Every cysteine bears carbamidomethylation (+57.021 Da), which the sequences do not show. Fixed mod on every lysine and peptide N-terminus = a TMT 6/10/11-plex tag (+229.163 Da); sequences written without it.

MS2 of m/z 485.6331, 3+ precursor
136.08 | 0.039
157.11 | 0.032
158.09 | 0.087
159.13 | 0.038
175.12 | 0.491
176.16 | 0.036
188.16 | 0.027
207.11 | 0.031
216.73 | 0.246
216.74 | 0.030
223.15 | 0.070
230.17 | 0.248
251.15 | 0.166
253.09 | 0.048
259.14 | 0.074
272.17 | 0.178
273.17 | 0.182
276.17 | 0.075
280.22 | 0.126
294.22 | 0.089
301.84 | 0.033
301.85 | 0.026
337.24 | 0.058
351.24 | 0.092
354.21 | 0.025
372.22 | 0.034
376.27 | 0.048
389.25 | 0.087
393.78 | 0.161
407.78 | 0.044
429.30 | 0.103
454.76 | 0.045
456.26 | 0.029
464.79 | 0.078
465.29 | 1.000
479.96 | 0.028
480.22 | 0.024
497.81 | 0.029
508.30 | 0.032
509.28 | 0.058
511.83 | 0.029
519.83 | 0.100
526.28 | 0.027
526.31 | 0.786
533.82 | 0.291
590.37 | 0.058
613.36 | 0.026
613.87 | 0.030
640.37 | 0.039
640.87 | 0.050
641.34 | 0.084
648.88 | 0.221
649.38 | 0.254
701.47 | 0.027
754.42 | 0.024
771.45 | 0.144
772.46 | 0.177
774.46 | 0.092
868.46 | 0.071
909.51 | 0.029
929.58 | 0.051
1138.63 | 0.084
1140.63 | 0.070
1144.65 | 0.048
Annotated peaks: {"y1": 175.12, "y2": 276.17, "y3": 389.25, "y4": 526.31, "y7": 868.46, "b1++": 294.22, "b4": 929.58, "b4++": 465.29, "b5++": 533.82, "b6++": 590.37, "y1-H2O": 157.11, "y1-NH3": 158.09, "y2-NH3": 259.14, "y3-NH3": 372.22, "y4-H2O": 508.30, "y4-NH3": 509.28, "prec-NH3+++": 479.96, "int HL-CO": 223.15, "int HL": 251.15, "int DINH": 480.22, "cleaved tag": 230.17}
Proposed peptide: KDINHLTR - 98%
Mods: only the fixed ones
Chemical formula: C58[13C]8H113N17[15N]2O17
Theoretical neutral mass: 1453.8771 Da
Matched intensity: 54%
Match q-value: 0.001
Protein match: Hemocyanin type 2 (A0A7R6MNQ8)
Protein positions: 405-412
Order taken from the database: D2-N4

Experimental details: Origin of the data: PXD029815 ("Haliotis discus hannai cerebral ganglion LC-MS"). Organism(s): Haliotis discus hannai. Recorded for this sample: run type: fraction series; material: cerebral ganglion; time of day: 00:00 (group D) and 12:00 (group L) mixed in TMT set. Protease used: trypsin. Instrument = LTQ FT; fragmentation = HCD.